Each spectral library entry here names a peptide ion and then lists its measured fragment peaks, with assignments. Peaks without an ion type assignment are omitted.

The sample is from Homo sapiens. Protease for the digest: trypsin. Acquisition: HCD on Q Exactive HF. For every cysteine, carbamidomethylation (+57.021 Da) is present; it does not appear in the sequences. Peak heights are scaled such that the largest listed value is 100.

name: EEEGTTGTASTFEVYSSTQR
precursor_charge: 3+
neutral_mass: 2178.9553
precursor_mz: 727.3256
peaks:
  158.093: 5  # y1-NH3+
  159.077: 7  # GT internal
  175.118: 23  # y1+
  187.072: 5  # EG internal
  221.129: 7  # TF-CO internal
  231.098: 7  # a2+
  241.082: 17  # b2-H2O+
  249.123: 7  # TF internal
  259.092: 10  # b2+
  277.118: 16  # FE internal
  303.179: 6  # y2+
  404.225: 9  # y3+
  491.257: 27  # y4+
  578.289: 63  # y5+
  741.350: 100  # y6+
  840.432: 32  # y7+
  969.469: 30  # y8+
  1116.528: 15  # y9+
Confidence: 99%

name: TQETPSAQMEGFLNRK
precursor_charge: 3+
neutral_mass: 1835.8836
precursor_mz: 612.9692
peaks:
  129.102: 91  # y1-H2O+
  130.086: 34  # y1-NH3+
  147.112: 35  # y1+
  202.120: 8  # a2+
  212.103: 11  # b2-H2O+
  213.087: 9  # b2-NH3+
  230.113: 100  # b2+
  238.119: 22  # PSA-H2O internal
  256.129: 20  # PSA internal
  359.156: 22  # b3+
  384.188: 31  # PSAQ internal
  417.255: 21  # y3+
  460.206: 7  # b4+
  530.343: 22  # y4+
  644.271: 8  # PSAQME internal
  677.411: 10  # y5+
  734.431: 71  # y6+
  863.476: 49  # y7+
  994.512: 54  # y8+
  1122.556: 10  # y9+
  1193.597: 7  # y10+
  1280.639: 22  # y11+
  1377.689: 20  # y12+
Confidence: 99%